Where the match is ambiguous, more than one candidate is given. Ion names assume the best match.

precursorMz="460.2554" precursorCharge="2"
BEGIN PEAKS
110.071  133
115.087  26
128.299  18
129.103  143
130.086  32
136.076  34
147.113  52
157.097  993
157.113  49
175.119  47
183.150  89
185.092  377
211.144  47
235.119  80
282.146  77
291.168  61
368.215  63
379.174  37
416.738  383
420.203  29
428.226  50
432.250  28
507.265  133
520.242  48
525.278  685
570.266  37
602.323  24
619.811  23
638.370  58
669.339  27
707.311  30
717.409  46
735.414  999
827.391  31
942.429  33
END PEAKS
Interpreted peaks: y_1 +K 147.113; y_3 +GS 291.168; y_4 +H 428.226; y_5 +P 525.278; y_6 +I 638.370; y_7 +P 735.414; y_7^2 368.215; y_8^2 +P 416.738; b_2 +SP 185.092; b_3 +P 282.146; y_1-18 129.103; y_1-17 130.086; y_5-18 507.265; y_7-18 717.409; a_2 157.097; int PI-28 183.150; int PI 211.144; int PH 235.119; int PHGS 379.174; immonium H 110.071
Call: SPPIPHGSK
Confidence: high
Modifications: none
Chemical formula: C41H66N12O12
Calculated monoisotopic mass: 918.4923 Da
Share of listed intensity explained: 90%
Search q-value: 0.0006
Protein match: 1,4-alpha-glucan branching enzyme (Gbe1, A0A0G2JTB2)
Residues: 133-141
Species: Rattus norvegicus

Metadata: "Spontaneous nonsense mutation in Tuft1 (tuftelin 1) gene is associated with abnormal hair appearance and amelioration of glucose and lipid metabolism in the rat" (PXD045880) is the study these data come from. Source organism: Rattus norvegicus. Sample conditions: strain: BXH6 recombinant inbred; material: liver; genotype: wild type. Proteins were digested with trypsin. Data were collected with HCD fragmentation on Orbitrap Exploris 480.